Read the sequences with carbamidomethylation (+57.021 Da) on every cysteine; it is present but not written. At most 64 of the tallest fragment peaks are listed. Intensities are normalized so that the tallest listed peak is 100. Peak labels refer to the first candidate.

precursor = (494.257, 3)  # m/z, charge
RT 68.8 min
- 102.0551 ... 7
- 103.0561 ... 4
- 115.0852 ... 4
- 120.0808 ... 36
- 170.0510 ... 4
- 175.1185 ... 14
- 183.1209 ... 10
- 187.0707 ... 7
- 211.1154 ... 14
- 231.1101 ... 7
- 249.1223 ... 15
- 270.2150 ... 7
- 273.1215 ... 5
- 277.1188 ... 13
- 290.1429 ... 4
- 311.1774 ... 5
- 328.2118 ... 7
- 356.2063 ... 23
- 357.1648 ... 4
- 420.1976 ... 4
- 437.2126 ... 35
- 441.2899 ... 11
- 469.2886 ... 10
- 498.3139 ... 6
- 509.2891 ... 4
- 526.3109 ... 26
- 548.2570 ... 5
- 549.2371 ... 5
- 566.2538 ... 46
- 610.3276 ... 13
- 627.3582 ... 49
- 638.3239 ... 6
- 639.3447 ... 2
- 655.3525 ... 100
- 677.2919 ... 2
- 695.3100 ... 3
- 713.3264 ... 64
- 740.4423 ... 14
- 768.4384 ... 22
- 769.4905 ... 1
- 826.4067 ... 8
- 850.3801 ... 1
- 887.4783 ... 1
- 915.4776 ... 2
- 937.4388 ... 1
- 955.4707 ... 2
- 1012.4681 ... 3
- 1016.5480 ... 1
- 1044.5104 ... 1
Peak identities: 102.0551 = Imm-E | 120.0808 = Imm-F | 175.1185 = y1 | 187.0707 = int(GE) | 211.1154 = b2-NH3 | 249.1223 = int(FE-CO) | 273.1215 = y2-NH3 | 277.1188 = int(FE) | 290.1429 = y2 | 328.2118 = a3 | 356.2063 = b3 | 357.1648 = y5^2 | 437.2126 = y3 | 441.2899 = a4 | 469.2886 = b4 | 498.3139 = a5 | 509.2891 = b5-NH3 | 526.3109 = b5 | 548.2570 = y4-H2O | 549.2371 = y4-NH3 | 566.2538 = y4 | 627.3582 = a6 | 638.3239 = b6-NH3 | 655.3525 = b6 | 695.3100 = y5-H2O | 713.3264 = y5 | 740.4423 = a7 | 768.4384 = b7 | 826.4067 = y6 | 937.4388 = y7-H2O | 955.4707 = y7 | 1012.4681 = y8
Sequence: RAQLGEIFEFDR [99%]
Explained intensity: 89%
Cleavages seen: 9 of 11
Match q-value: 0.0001
Residues the ladder does not order: R1-Q3

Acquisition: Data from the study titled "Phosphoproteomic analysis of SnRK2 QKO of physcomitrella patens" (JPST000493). Protein cleavage by trypsin. Instrument: TripleTOF 5600.